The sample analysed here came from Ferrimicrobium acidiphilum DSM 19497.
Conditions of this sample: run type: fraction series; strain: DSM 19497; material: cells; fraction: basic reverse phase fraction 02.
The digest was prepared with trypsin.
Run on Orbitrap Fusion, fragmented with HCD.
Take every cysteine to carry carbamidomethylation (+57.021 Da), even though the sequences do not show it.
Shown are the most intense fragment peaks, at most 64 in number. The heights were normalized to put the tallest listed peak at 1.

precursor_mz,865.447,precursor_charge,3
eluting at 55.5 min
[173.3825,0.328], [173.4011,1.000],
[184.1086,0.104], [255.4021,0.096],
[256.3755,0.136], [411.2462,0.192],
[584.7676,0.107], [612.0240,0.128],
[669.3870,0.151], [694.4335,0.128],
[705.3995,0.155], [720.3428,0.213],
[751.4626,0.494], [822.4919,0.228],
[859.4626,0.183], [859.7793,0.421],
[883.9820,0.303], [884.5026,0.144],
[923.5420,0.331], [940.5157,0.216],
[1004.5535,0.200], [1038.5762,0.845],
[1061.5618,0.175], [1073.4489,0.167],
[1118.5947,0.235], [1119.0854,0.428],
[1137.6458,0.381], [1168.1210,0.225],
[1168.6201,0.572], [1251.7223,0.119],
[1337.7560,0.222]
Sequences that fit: {"QMVNDQLDELASLVDTAGALVVHR": "confident"}
Modified residues: none
Elemental formula: C110H184N32O38S
Explained intensity: 55%
Bond coverage: 12 of 23
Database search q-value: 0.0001
Source protein: GTPase HflX (hflX, A0A0D8FWB6)
Species: Ferrimicrobium acidiphilum
Measured neutral mass: 2593.319 Da
Fragment matches: 411.2462 y3, 669.3870 y13++, 694.4335 y6, 751.4626 y7, 822.4919 y8, 859.7793 prec-NH3+++, 923.5420 y9, 1038.5762 y10, 1061.5618 y20++, 1073.4489 b9, 1118.5947 y21++, 1137.6458 y11, 1168.1210 y22++, 1168.6201 y22++ isotope, 1337.7560 y13